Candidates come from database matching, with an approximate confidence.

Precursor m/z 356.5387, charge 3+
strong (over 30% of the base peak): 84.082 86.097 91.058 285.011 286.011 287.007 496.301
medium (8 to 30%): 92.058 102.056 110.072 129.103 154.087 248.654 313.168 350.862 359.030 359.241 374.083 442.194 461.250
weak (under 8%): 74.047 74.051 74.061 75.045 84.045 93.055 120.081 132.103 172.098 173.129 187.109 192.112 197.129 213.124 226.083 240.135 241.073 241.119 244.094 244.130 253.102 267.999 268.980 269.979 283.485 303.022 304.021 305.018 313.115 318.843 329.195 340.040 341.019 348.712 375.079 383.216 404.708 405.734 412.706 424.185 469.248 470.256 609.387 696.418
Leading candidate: KENSLHRAL
Match confidence: 99%
Formula: C45H78N16O14
Calculated monoisotopic mass: 1066.5883 Da
Error: +5.5 ppm
Share of listed intensity explained: 42%
From protein: WD40 repeat-containing protein SMU1 (SMU1, Q2TAY7)
Protein's organism: Homo sapiens
Precursor neutral mass: 1066.594 Da
Annotated peaks:
  84.08 immonium K-NH3
  86.10 immonium L/I
  496.30 y4
  350.86 precursor-NH3^3+
  110.07 immonium H
  248.65 y4^2+
  359.24 y3
  102.06 immonium E
  461.25 y8-H2O^2+
  442.19 b4-NH3
  470.26 y8^2+
  240.14 b2-H2O
  84.05 immonium E-H2O
  696.42 y6
  132.10 y1
  405.73 y7^2+
  241.12 b2-NH3
  348.71 y6^2+
  609.39 y5

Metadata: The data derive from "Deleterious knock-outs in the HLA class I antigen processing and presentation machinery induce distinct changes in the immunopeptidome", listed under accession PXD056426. The sample was prepared from Homo sapiens. Sample details: strain: HAP1; material: cultured cells; extract: HLA class I immunopeptides (W6/32 immunoprecipitation). Prep note: protease digestion skipped. MS2 spectra: HCD, acquired on Q Exactive HF.